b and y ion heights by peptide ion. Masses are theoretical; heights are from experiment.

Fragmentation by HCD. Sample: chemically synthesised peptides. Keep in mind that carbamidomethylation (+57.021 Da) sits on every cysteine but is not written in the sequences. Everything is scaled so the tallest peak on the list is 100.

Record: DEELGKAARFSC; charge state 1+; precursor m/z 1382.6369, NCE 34
	179.048|1.7 y1
	245.077|13.4 b2
	266.081|2.1 y2
	374.119|37.8 b3
	413.149|1.6 y3
	487.203|10.0 b4
	544.225|7.7 b5
	569.250|8.3 y4
	640.287|12.0 y5
	672.320|4.9 b6
	711.324|12.7 y6
	743.357|26.2 b7
	814.394|11.2 b8
	839.419|9.2 y7
	896.441|10.9 y8
	970.495|24.1 b9
	1009.525|51.7 y9
	1117.564|4.4 b10
	1138.567|36.1 y10
	1204.596|13.3 b11
	1267.610|100.0 y11

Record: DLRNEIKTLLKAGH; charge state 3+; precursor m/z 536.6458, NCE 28
	156.077|59.7 y1
	213.098|16.3 y2
	229.118|2.6 b2
	263.161|1.4 y5^2
	284.135|23.7 y3
	314.656|10.0 b5^2
	319.703|8.6 y6^2
	370.227|55.5 y7^2
	385.219|4.3 b3
	412.230|34.6 y4
	434.274|34.2 y8^2
	435.246|7.1 b7^2
	485.769|53.8 b8^2
	490.816|56.2 y9^2
	499.262|4.5 b4
	525.314|83.9 y5
	542.311|32.2 b9^2
	598.854|8.4 b10^2
	612.359|2.4 y11^2
	628.305|95.7 b5
	638.398|53.1 y6
	662.901|15.3 b11^2
	690.410|2.4 y12^2
	698.420|12.7 b12^2
	726.930|37.9 b13^2
	739.446|93.2 y7
	741.389|100.0 b6
	867.541|14.8 y8
	869.484|44.8 b7
	970.532|2.7 b8
	1196.700|1.7 b10

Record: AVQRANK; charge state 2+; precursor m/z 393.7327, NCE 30
	147.113|31.0 y1
	171.113|24.4 b2
	261.156|3.9 y2
	299.171|2.1 b3
	308.680|12.9 y5^2
	358.214|27.5 y6^2
	455.272|12.4 b4
	488.294|11.1 y4
	526.310|3.2 b5
	616.353|100.0 y5
	640.353|26.3 b6
	715.421|12.7 y6